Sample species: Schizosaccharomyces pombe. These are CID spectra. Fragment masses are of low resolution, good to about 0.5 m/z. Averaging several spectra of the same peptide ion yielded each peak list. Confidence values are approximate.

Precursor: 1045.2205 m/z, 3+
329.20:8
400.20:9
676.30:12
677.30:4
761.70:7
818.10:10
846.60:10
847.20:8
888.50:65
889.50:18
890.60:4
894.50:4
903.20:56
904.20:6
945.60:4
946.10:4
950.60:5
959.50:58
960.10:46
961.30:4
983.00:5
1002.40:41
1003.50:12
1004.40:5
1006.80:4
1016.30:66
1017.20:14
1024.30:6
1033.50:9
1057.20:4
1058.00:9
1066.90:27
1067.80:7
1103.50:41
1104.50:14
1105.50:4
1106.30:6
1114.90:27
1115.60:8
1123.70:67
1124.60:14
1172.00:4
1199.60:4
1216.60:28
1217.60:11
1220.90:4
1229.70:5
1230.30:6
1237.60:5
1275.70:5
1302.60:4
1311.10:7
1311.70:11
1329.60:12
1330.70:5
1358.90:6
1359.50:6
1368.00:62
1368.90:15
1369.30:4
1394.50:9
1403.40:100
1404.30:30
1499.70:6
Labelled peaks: {"b25²⁺": 1403.40, "b20²⁺": 1123.70, "b18²⁺": 1016.30, "y8": 888.50, "b24²⁺": 1368.00, "b17²⁺": 959.50, "b16²⁺": 903.20, "y9": 1002.40, "y10": 1103.50, "y11": 1216.60, "b19²⁺": 1066.90, "y8 13C": 889.50, "y6": 676.30, "y12": 1329.60, "y11 13C": 1217.60, "b14²⁺": 818.10, "b15²⁺": 846.60, "b25-H2O²⁺ or b25-NH3²⁺": 1394.50, "y4": 400.20, "b19-NH3²⁺ or b19-H2O²⁺": 1058.00, "y3": 329.20, "b23²⁺": 1311.10, "y14": 1499.70, "b22²⁺": 1229.70, "b11": 1237.60, "y12 13C": 1330.70, "b17-H2O²⁺": 950.60, "y23²⁺": 1275.70, "y19²⁺": 1057.20, "b21²⁺": 1172.00, "y11-NH3": 1199.60, "y6 13C": 677.30}
Match: AFIDHPIQVTDHFLGLILTNPDYIAPGR - very strong, 99%
PTMs: none
Chemical formula: C146H221N37O40
Theoretical neutral mass: 3132.6397 Da
Protein: Squalene epoxidase erg1 (erg1, Q9C1W3)